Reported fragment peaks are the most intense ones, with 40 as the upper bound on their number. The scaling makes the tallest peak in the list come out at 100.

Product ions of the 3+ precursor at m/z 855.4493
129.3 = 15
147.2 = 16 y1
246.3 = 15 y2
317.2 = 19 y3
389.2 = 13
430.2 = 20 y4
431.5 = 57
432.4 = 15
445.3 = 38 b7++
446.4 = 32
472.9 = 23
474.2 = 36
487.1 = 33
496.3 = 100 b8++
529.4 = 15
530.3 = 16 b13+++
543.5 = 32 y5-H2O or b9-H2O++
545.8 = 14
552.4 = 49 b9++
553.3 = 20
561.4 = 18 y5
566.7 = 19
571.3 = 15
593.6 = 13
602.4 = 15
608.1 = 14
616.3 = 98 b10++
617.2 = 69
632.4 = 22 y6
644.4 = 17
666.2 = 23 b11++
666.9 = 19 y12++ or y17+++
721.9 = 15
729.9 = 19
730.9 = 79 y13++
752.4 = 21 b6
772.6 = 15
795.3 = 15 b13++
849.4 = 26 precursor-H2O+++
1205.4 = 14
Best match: RPIAQWHTLQVEEEVDAMLAVK with an M+1 precursor, probability 90%
Molecular formula: C114H183N31O34S | Theoretical neutral mass: 2562.3264 Da | Intensity explained: 56% | Bonds covered: 13 of 21 | Protein's organism: Mus musculus

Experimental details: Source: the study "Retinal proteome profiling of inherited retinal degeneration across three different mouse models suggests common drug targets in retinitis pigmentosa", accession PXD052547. Origin (species): Mus musculus. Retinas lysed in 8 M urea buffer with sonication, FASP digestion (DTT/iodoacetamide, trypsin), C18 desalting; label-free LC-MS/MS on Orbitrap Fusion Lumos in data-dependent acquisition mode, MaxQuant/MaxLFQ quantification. Experimental condition: material: retina; genotype: RhoP23H/WT heterozygous; health: retinitis pigmentosa model (autosomal dominant). The sample was digested using trypsin. Tandem mass spectra were obtained on Orbitrap Fusion Lumos by means of HCD fragmentation. Fragment tolerance: 0.5 m/z.